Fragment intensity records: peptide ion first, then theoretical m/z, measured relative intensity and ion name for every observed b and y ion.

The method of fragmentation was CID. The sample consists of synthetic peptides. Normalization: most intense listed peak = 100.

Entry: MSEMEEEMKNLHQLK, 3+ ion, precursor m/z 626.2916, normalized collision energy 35
<pre>
1140.619 [1] <y9>
1125.426 [1] <b9>
1011.577 [1] <y8>
997.331 [1] <b8>
880.536 [2] <y7>
873.413 [100] <y14²⁺>
866.291 [11] <b7>
829.897 [51] <y13²⁺>
809.339 [11] <b13²⁺>
765.376 [15] <y12²⁺>
752.441 [3] <y6>
745.310 [5] <b12²⁺>
737.248 [3] <b6>
699.856 [15] <y11²⁺>
676.780 [5] <b11²⁺>
638.398 [1] <y5>
635.335 [2] <y10²⁺>
620.238 [10] <b10²⁺>
608.205 [46] <b5>
570.813 [3] <y9²⁺>
563.217 [3] <b9²⁺>
525.314 [13] <y4>
506.292 [4] <y8²⁺>
479.163 [5] <b4>
388.255 [2] <y3>
348.122 [2] <b3>
263.161 [1] <y4²⁺>
260.197 [1] <y2>
219.080 [3] <b2>
</pre>

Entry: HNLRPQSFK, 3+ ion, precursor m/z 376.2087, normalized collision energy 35
<pre>
980.506 [1] <b8>
875.510 [1] <y7>
833.438 [3] <b7>
762.426 [1] <y6>
746.406 [1] <b6>
618.347 [1] <b5>
606.325 [10] <y5>
521.294 [3] <b4>
509.272 [1] <y4>
495.280 [100] <y8²⁺>
490.757 [40] <b8²⁺>
438.259 [29] <y7²⁺>
417.222 [43] <b7²⁺>
381.716 [4] <y6²⁺>
381.213 [4] <y3>
365.193 [7] <b3>
309.677 [1] <b5²⁺>
303.666 [4] <y5²⁺>
294.181 [4] <y2>
261.151 [10] <b4²⁺>
255.140 [1] <y4²⁺>
252.109 [18] <b2>
191.110 [2] <y3²⁺>
183.100 [1] <b3²⁺>
147.113 [10] <y1>
126.558 [1] <b2²⁺>
</pre>

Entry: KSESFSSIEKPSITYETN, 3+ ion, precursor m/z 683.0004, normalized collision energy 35
<pre>
1420.732 [1] <b13>
1294.652 [1] <y11>
1220.616 [1] <b11>
1181.568 [1] <y10>
1123.563 [1] <b10>
1052.526 [1] <y9>
995.468 [11] <b9>
959.949 [3] <y17²⁺>
957.970 [100] <b17²⁺>
924.431 [7] <y8>
916.433 [1] <y16²⁺>
907.446 [91] <b16²⁺>
866.425 [5] <b8>
851.912 [1] <y15²⁺>
842.925 [42] <b15²⁺>
827.378 [1] <y7>
808.396 [1] <y14²⁺>
761.393 [27] <b14²⁺>
753.341 [3] <b7>
740.346 [1] <y6>
710.870 [21] <b13²⁺>
691.346 [1] <y12²⁺>
666.309 [2] <b6>
654.328 [2] <b12²⁺>
627.262 [7] <y5>
591.288 [1] <y10²⁺>
579.277 [2] <b5>
562.285 [11] <b10²⁺>
526.214 [5] <y4>
498.238 [2] <b9²⁺>
433.716 [1] <b8²⁺>
432.209 [1] <b4>
377.174 [1] <b7²⁺>
363.151 [3] <y3>
345.177 [3] <b3>
234.108 [6] <y2>
216.134 [1] <b2>
</pre>

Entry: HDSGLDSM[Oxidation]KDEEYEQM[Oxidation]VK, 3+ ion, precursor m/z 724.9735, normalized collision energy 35
<pre>
1548.656 [1] <y12>
1461.624 [1] <y11>
1360.532 [1] <b12>
1314.588 [2] <y10>
1231.490 [2] <b11>
1186.493 [31] <y9>
1102.447 [1] <b10>
1071.466 [27] <y8>
1018.427 [74] <y17²⁺>
1013.904 [9] <b17²⁺>
987.420 [11] <b9>
964.370 [8] <b16²⁺>
960.914 [83] <y16²⁺>
942.424 [26] <y7>
917.398 [32] <y15²⁺>
890.852 [6] <b15²⁺>
888.887 [4] <y14²⁺>
859.325 [23] <b8>
832.345 [17] <y13²⁺>
826.823 [12] <b14²⁺>
813.381 [39] <y6>
774.831 [63] <y12²⁺>
762.301 [10] <b13²⁺>
731.315 [1] <y11²⁺>
712.290 [8] <b7>
680.770 [32] <b12²⁺>
657.798 [13] <y10²⁺>
650.318 [28] <y5>
625.258 [100] <b6>
616.248 [24] <b11²⁺>
593.750 [4] <y9²⁺>
551.727 [16] <b10²⁺>
536.237 [3] <y8²⁺>
521.275 [17] <y4>
510.231 [18] <b5>
494.214 [4] <b9²⁺>
471.715 [1] <y7²⁺>
430.166 [4] <b8²⁺>
407.194 [1] <y6²⁺>
397.147 [3] <b4>
393.217 [7] <y3>
356.648 [1] <b7²⁺>
340.125 [3] <b3>
325.663 [1] <y5²⁺>
313.132 [2] <b6²⁺>
261.141 [1] <y4²⁺>
253.093 [23] <b2>
246.181 [7] <y2>
</pre>

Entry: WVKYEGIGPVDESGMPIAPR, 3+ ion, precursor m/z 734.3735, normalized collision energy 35
<pre>
1648.768 [4] <b15>
1517.727 [1] <b14>
1495.757 [1] <y15>
1460.706 [1] <b13>
1373.674 [1] <b12>
1325.652 [1] <y13>
1268.630 [1] <y12>
1244.631 [2] <b11>
1171.578 [1] <y11>
1129.604 [4] <b10>
1072.509 [13] <y10>
1030.536 [1] <b9>
1014.001 [1] <b19²⁺>
965.474 [16] <b18²⁺>
958.483 [26] <y18²⁺>
957.482 [13] <y9>
933.483 [10] <b8>
929.956 [4] <b17²⁺>
894.435 [6] <y17²⁺>
876.461 [22] <b7>
873.414 [4] <b16²⁺>
828.440 [24] <y8>
824.887 [31] <b15²⁺>
763.377 [2] <b6>
759.367 [2] <b14²⁺>
748.382 [7] <y15²⁺>
741.408 [21] <y7>
719.872 [6] <y14²⁺>
706.356 [13] <b5>
687.340 [11] <b12²⁺>
684.386 [10] <y6>
663.330 [49] <y13²⁺>
634.819 [19] <y12²⁺>
622.819 [6] <b11²⁺>
586.292 [2] <y11²⁺>
577.313 [2] <b4>
565.306 [5] <b10²⁺>
553.346 [100] <y5>
536.758 [2] <y10²⁺>
515.771 [2] <b9²⁺>
479.245 [1] <y9²⁺>
467.245 [1] <b8²⁺>
456.293 [3] <y4>
438.734 [1] <b7²⁺>
414.723 [1] <y8²⁺>
414.250 [1] <b3>
382.192 [1] <b6²⁺>
371.207 [1] <y7²⁺>
343.209 [13] <y3>
342.697 [1] <y6²⁺>
289.160 [1] <b4²⁺>
286.155 [4] <b2>
277.176 [11] <y5²⁺>
272.172 [8] <y2>
</pre>

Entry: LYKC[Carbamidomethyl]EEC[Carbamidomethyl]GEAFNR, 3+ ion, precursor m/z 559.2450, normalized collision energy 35
<pre>
1271.478 [1] <y10>
1240.497 [1] <b10>
1169.460 [1] <b9>
1111.447 [1] <y9>
1040.418 [2] <b8>
983.396 [2] <b7>
982.405 [1] <y8>
853.362 [8] <y7>
823.365 [10] <b6>
781.822 [31] <y12²⁺>
751.308 [2] <b12²⁺>
700.290 [100] <y11²⁺>
694.323 [17] <b5>
694.286 [17] <b11²⁺>
693.331 [30] <y6>
636.310 [21] <y5>
636.243 [21] <y10²⁺>
620.752 [15] <b10²⁺>
585.234 [16] <b9²⁺>
565.280 [1] <b4>
520.712 [6] <b8²⁺>
507.267 [46] <y4>
492.202 [15] <b7²⁺>
491.706 [2] <y8²⁺>
436.230 [28] <y3>
427.185 [14] <y7²⁺>
412.186 [6] <b6²⁺>
405.250 [2] <b3>
347.169 [3] <y6²⁺>
318.659 [1] <y5²⁺>
289.162 [5] <y2>
283.144 [1] <b4²⁺>
277.155 [8] <b2>
254.137 [1] <y4²⁺>
203.128 [1] <b3²⁺>
175.119 [2] <y1>
</pre>

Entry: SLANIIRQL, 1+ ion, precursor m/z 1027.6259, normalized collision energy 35
<pre>
940.594 [3] <y8>
896.531 [40] <b8>
827.510 [8] <y7>
768.473 [100] <b7>
756.473 [6] <y6>
642.430 [8] <y5>
612.372 [8] <b6>
529.346 [7] <y4>
499.287 [24] <b5>
416.262 [6] <y3>
386.203 [9] <b4>
</pre>

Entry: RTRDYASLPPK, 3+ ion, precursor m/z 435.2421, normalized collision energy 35
<pre>
963.501 [1] <b8>
890.462 [1] <y8>
850.417 [1] <b7>
775.435 [3] <y7>
763.385 [1] <b6>
692.347 [1] <b5>
612.372 [1] <y6>
579.307 [3] <b10²⁺>
574.309 [1] <y10²⁺>
541.334 [2] <y5>
530.780 [18] <b9²⁺>
529.284 [2] <b4>
523.785 [1] <y9²⁺>
482.254 [100] <b8²⁺>
454.302 [1] <y4>
445.735 [1] <y8²⁺>
425.712 [13] <b7²⁺>
414.257 [13] <b3>
388.221 [1] <y7²⁺>
382.196 [1] <b6²⁺>
341.218 [13] <y3>
306.689 [1] <y6²⁺>
271.171 [1] <y5²⁺>
265.146 [13] <b4²⁺>
258.156 [1] <b2>
244.166 [6] <y2>
207.632 [1] <b3²⁺>
171.113 [1] <y3²⁺>
147.113 [2] <y1>
</pre>

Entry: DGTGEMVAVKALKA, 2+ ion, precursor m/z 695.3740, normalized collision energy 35
<pre>
1300.693 [1] <b13>
1274.714 [1] <y13>
1217.692 [1] <y12>
1172.598 [67] <b12>
1116.645 [11] <y11>
1059.623 [29] <y10>
1059.514 [29] <b11>
988.477 [5] <b10>
930.581 [47] <y9>
860.382 [27] <b9>
799.540 [49] <y8>
761.313 [17] <b8>
700.472 [29] <y7>
650.850 [34] <b13²⁺>
637.860 [100] <y13²⁺>
629.434 [39] <y6>
609.350 [17] <y12²⁺>
591.208 [13] <b6>
586.803 [3] <b12²⁺>
558.826 [29] <y11²⁺>
530.366 [56] <y5>
530.315 [56] <y10²⁺>
530.261 [56] <b11²⁺>
460.167 [9] <b5>
402.271 [20] <y4>
400.274 [2] <y8²⁺>
331.234 [8] <y3>
331.125 [8] <b4>
274.103 [3] <b3>
218.150 [11] <y2>
</pre>

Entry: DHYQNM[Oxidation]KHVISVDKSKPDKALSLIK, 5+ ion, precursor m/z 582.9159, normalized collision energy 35
<pre>
1468.700 [1] <b12>
1327.831 [1] <y12>
1282.600 [1] <b10>
1269.642 [1] <b22²⁺>
1199.736 [1] <y11>
1169.584 [1] <b20²⁺>
1169.516 [1] <b9>
1112.704 [1] <y10>
1070.447 [2] <b8>
1070.018 [1] <b18²⁺>
1053.636 [3] <y19²⁺>
1012.505 [2] <b17²⁺>
989.588 [1] <y18²⁺>
984.609 [6] <y9>
933.388 [10] <b7>
932.513 [2] <y24³⁺>
921.059 [8] <y17²⁺>
899.931 [2] <b15²⁺>
887.556 [4] <y8>
884.458 [15] <b23³⁺>
871.525 [16] <y16²⁺>
856.415 [15] <b14²⁺>
846.764 [8] <b22³⁺>
832.472 [3] <y22³⁺>
814.983 [42] <y15²⁺>
792.367 [27] <b13²⁺>
789.786 [10] <y21³⁺>
772.529 [28] <y7>
771.467 [13] <y14²⁺>
756.379 [18] <b19³⁺>
751.771 [35] <y20³⁺>
734.854 [71] <b12²⁺>
721.932 [49] <y13²⁺>
713.681 [32] <b18³⁺>
702.760 [30] <y19³⁺>
685.320 [42] <b11²⁺>
675.339 [32] <b17³⁺>
660.061 [50] <y18³⁺>
658.258 [42] <b5>
644.434 [54] <y6>
642.988 [100] <b16³⁺>
641.803 [39] <b10²⁺>
614.375 [26] <y17³⁺>
600.372 [38] <y11²⁺>
600.290 [38] <b15³⁺>
585.261 [3] <b9²⁺>
573.397 [88] <y5>
556.856 [51] <y10²⁺>
544.215 [60] <b4>
543.658 [32] <y15³⁺>
535.727 [30] <b8²⁺>
528.581 [23] <b13³⁺>
514.647 [16] <y14³⁺>
492.808 [18] <y9²⁺>
467.198 [9] <b7²⁺>
460.313 [23] <y4>
444.282 [7] <y8²⁺>
443.282 [33] <y12³⁺>
428.205 [8] <b10³⁺>
416.156 [13] <b3>
403.150 [12] <b6²⁺>
400.583 [10] <y11³⁺>
390.510 [5] <b9³⁺>
386.768 [18] <y7²⁺>
373.281 [8] <y3>
357.487 [8] <b8³⁺>
329.633 [3] <b5²⁺>
322.721 [2] <y6²⁺>
287.202 [3] <y5²⁺>
272.611 [5] <b4²⁺>
260.197 [12] <y2>
258.181 [4] <y7³⁺>
253.093 [28] <b2>
187.144 [6] <y3²⁺>
</pre>

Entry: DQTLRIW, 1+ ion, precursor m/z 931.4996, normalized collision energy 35
<pre>
816.473 [100] <y6>
727.410 [9] <b6>
688.414 [3] <y5>
614.326 [19] <b5>
587.366 [2] <y4>
474.282 [1] <y3>
458.225 [1] <b4>
345.140 [1] <b3>
318.181 [1] <y2>
</pre>